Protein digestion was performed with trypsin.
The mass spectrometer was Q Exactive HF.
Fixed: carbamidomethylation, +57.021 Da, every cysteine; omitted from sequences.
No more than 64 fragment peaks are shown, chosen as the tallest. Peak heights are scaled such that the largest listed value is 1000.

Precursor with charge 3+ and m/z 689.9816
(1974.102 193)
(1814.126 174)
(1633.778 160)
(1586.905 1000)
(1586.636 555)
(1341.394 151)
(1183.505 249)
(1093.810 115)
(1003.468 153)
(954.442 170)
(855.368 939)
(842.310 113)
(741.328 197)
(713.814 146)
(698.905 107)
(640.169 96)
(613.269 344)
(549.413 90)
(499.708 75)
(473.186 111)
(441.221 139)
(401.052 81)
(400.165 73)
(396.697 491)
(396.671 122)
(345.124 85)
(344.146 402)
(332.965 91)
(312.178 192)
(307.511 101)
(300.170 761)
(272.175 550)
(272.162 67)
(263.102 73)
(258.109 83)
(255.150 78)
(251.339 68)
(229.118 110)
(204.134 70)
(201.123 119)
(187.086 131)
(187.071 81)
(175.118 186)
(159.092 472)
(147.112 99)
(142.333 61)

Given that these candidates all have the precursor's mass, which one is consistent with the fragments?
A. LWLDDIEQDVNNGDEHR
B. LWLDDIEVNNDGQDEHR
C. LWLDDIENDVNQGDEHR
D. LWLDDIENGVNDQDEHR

The answer is C. Count the b and y ions that match: 6 for A, 6 for B, 9 for C and 6 for D.

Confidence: near certain
Ions assigned:
immonium W 159.092
y1 175.118
internal LD-CO 201.123
internal LD 229.118
a2 272.175
b2 300.170
y2 312.178
internal LDD 344.146
y3 441.221
internal DDIE 473.186
y5 613.269
y6 741.328
y7 855.368
y8 954.442
y10 1183.505